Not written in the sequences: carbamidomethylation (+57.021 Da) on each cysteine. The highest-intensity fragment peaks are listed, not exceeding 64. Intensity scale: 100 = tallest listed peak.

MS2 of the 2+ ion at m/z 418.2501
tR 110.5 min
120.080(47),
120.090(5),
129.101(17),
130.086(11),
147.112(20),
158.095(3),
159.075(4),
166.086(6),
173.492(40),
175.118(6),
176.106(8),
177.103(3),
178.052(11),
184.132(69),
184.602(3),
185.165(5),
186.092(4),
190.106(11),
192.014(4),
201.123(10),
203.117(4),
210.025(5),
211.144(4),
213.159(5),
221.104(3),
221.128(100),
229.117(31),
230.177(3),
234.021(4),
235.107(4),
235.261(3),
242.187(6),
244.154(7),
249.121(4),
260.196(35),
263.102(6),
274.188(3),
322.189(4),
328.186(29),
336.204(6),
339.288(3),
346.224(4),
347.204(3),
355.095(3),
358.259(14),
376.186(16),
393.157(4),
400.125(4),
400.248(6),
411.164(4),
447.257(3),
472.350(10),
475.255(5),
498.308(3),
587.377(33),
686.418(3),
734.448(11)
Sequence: TFDLVLK
Certainty: 0.95
Mods: none
Precursor mass error: +0.6 ppm
Bond coverage: 5 of 6
Source protein: DENN domain-containing protein 1B (Dennd1b, Q3U1T9)
Residues: 12-18
Observed mass: 834.486 Da
Order not fixed by the main ion series: L4-V5
Peak labels: 120.08: immonium F; 129.10: y1-18; 130.09: y1-17; 147.11: y1; 221.13: a2; 242.19: y2-18; 249.12: b2; 260.20: y2; 328.19: DLV internal; 376.19: FDL internal; 472.35: y4; 475.26: FDLV internal; 587.38: y5; 734.45: y6

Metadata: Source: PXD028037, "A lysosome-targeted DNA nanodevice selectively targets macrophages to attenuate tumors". Sample from Mus musculus. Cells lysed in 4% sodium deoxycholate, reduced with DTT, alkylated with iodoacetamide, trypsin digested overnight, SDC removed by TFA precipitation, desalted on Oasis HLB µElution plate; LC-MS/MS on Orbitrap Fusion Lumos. Proteins were proteolysed with trypsin. Spectra were recorded on Orbitrap Fusion Lumos using HCD fragmentation.